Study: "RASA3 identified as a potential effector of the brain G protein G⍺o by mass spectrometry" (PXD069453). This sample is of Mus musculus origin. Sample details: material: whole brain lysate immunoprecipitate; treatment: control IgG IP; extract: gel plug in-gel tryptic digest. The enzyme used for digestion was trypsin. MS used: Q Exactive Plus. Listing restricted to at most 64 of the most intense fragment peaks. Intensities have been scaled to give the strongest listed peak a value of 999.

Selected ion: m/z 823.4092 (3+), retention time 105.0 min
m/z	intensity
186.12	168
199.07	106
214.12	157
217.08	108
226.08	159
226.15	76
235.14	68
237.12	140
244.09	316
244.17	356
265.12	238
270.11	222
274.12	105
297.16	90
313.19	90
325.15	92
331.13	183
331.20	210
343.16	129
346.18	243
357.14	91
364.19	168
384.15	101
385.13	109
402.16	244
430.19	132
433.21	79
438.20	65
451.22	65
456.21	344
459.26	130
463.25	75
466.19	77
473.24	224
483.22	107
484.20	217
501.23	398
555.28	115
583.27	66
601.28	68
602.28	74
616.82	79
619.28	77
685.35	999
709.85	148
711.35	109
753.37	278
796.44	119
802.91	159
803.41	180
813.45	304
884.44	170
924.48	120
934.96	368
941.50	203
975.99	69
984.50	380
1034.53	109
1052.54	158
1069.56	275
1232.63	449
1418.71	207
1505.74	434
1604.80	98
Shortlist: {"ASENVVTYVSWYQQKPEQSPK": "almost certain"}
Chemical formula: C111H166N28O36 | Explained intensity: 87% | Bond coverage: 15 of 20 | Protein match: Ig kappa chain V-V region MOPC 21 (P01634) | Protein positions: 54-74 | Order not shown by the fragments: A1-N4, P16-E17, P20-K21
Fragment matches: internal NV-CO 186.12, internal SE-H2O 199.07, internal NV 214.12, internal SE 217.08, internal EN-H2O 226.08, y2-H2O 226.15, internal TY-CO 237.12, internal EN 244.09, y2 244.17, internal TY 265.12, b3-H2O 270.11, internal SW 274.12, y3-H2O 313.19, internal ENV-H2O 325.15, internal SEN 331.13, y3 331.20, internal ENV 343.16, internal VTY-H2O 346.18, internal VTY 364.19, b4-H2O 384.15, b4-NH3 385.13, b4 402.16, internal SENV 430.19, internal TYVS 451.22, y4 459.26, internal VVTY 463.25, a5 473.24, b5-H2O 483.22, b5-NH3 484.20, b5 501.23, b6-NH3 583.27, y10 2+ 616.82, y6 685.35, y11 2+ 709.85, y12 2+ 753.37, y13 2+ 802.91, y13 2+ isotope 803.41, y7 813.45, y14 2+ 884.44, y8-NH3 924.48, y15 2+ 934.96, y8 941.50, y16-NH3 2+ 975.99, y16 2+ 984.50, y9-NH3 1052.54, y9 1069.56, y10 1232.63, y11 1418.71, y12 1505.74, y13 1604.80